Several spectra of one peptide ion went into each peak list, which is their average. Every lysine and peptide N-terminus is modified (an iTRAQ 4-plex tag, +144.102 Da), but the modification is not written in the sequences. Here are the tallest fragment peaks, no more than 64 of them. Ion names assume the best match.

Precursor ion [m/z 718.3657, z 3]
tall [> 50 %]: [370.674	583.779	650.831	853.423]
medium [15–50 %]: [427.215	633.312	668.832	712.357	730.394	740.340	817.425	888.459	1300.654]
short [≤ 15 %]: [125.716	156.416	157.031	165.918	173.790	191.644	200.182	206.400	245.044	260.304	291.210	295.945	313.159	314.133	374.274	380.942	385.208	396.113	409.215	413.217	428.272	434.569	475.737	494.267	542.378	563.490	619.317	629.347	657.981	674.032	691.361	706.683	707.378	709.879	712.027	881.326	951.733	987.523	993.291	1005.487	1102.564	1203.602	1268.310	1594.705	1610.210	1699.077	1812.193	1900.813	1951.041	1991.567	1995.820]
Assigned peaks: 291.210 y1 | 313.159 b5++ | 314.133 internal PTD | 370.674 b6++ | 409.215 y6++ | 427.215 b7++ | 428.272 y2 | 475.737 b8++ | 494.267 y8++ | 583.779 b10++ | 629.347 y4 | 633.312 b11++ | 650.831 y11++ | 668.832 b12++ | 707.378 y12++ | 730.394 y5 | 740.340 b6 | 817.425 y6 | 853.423 b7 | 888.459 y7 | 987.523 y8 | 1102.564 y9 | 1203.602 y10 | 1300.654 y11
Best hit: ATGNHDIPTDVASTNSHK
Estimated confidence: 99%
Mods: only the fixed ones
Monoisotopic mass: 2152.0752 Da
Cleavages seen: 12 of 17
Residues the ladder does not order: A1-H5, N15-S16

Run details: Sample species: Plasmodium falciparum. Frag. method: HCD.